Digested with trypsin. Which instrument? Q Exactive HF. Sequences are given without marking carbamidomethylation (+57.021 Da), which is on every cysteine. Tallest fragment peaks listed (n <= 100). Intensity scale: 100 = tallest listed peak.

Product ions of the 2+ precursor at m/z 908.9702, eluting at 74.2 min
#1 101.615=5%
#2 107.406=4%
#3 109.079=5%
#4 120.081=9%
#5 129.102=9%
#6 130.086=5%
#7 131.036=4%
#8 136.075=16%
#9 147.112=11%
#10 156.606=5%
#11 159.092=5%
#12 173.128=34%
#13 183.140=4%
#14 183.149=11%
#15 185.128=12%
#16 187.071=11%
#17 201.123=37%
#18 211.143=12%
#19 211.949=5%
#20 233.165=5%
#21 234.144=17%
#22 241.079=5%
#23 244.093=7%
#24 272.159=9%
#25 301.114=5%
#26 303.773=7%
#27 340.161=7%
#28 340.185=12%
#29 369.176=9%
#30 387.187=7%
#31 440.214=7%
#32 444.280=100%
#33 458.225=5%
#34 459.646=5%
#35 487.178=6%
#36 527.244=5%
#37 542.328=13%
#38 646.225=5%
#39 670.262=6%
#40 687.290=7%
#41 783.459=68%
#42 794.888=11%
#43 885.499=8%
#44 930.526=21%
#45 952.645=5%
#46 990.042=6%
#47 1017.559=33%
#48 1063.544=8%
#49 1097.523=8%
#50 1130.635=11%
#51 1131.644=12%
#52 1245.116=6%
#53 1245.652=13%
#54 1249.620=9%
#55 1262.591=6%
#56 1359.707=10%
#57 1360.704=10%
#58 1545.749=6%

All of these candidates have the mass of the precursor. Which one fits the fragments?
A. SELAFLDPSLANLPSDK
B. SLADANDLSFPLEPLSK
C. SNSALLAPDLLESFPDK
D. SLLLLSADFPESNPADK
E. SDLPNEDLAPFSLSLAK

Answer: B

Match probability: 0.99
Fragment assignments: 444.280 [y(4)]; 783.459 [y(7)]; 201.123 [b(2)]; 173.128 [a(2)]; 1017.559 [y(9)]; 930.526 [y(8)]; 234.144 [y(2)]; 1131.644 [y(10) isotope]; 211.143 [int(PL)]; 340.185 [int(PLE)]; 185.128 [int(LA)]; 183.149 [int(PL-CO)]; 187.071 [int(AD)]; 1130.635 [y(10)]; 147.112 [y(1)]; 1360.704 [y(12) isotope]; 1359.707 [y(12)]; 129.102 [y(1)-H2O]; 369.176 [b(4)-H2O]; 272.159 [b(3)]; 120.081 [imm. F]; 687.290 [b(7)]; 387.187 [b(4)]; 440.214 [b(5)-H2O]; 670.262 [b(7)-NH3]; 301.114 [int(DAN)]; 458.225 [b(5)]; 130.086 [y(1)-NH3]